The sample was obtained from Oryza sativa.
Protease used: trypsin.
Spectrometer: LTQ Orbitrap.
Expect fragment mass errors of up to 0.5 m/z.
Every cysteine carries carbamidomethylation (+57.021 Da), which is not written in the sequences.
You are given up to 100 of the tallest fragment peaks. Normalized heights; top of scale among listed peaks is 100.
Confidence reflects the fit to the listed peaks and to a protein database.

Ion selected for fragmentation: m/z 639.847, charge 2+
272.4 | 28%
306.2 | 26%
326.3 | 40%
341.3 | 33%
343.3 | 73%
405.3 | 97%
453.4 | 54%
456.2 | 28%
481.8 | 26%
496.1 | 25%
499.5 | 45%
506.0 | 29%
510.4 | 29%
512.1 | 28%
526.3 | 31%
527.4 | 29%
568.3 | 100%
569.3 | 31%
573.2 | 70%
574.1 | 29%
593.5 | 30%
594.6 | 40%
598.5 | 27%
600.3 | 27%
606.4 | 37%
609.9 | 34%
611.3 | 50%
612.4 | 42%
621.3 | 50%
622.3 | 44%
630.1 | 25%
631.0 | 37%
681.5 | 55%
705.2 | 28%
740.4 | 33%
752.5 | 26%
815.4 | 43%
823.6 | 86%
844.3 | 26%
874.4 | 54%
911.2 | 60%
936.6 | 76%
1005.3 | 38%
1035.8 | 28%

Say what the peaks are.
ion	m/z
y5++	341.3
b3	343.3
y3	405.3
b4	456.2
b5-NH3	510.4
y4	568.3
y4 M+1	569.3
b6	598.5
prec-H2O++	631.0
y5	681.5
y6	752.5
y7	823.6
b8	874.4
y8	936.6
y9	1035.8

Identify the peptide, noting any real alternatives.
NEVLAAIYMVR
ID confidence: very high